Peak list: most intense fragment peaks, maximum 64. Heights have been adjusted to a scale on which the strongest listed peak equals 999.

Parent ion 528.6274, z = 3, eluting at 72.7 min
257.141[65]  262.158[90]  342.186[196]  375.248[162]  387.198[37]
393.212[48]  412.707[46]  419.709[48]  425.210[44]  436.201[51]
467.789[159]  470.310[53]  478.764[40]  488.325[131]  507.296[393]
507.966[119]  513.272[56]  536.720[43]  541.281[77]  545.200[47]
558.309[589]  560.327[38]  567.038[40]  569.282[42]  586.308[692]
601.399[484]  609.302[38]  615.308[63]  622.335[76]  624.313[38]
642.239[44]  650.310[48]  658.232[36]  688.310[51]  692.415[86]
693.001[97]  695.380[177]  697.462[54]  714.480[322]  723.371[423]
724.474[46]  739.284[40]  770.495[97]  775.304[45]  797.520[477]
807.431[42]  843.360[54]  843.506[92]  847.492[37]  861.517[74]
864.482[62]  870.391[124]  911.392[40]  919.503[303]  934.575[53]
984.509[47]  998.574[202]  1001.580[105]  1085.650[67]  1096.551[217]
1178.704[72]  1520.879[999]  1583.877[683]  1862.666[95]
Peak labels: y4 488.325; y5 +L 601.399; y6 +L 714.480; y7 +M(ox) 861.517; y8 +H 998.574; b3 +RGQ 342.186; b5 +PF 586.308; b6 +H 723.371; b7 +M(ox) 870.391; b9 +LL 1096.551; y4-H2O 470.310; y6-NH3 697.462; y7-CH4SO 797.520; y7-H2O 843.506; y8-CH4SO 934.575; y10-CH4SO 1178.704; b5-NH3 569.282; a5 558.309; p-CH4SO 3+ 507.296; p 1583.877
Hits:
1. RGQPFHM(ox)LLLLSR (near certain)
Modifications: oxidation on M7
Molecular formula: C71H118N22O17S
Theoretical neutral mass: 1582.8766 Da
Share of listed intensity explained: 57%
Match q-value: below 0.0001
Protein's organism: Homo sapiens
Neutral mass: 1582.860 Da
Order not shown by the fragments: R1-Q3, P4-F5, L10-R13

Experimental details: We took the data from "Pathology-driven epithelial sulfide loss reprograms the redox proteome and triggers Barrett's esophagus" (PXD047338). This sample is of Homo sapiens origin. Sample details: material: esophageal biopsy. The peptides come from proteins digested with trypsin. Spectra from timsTOF Pro 2.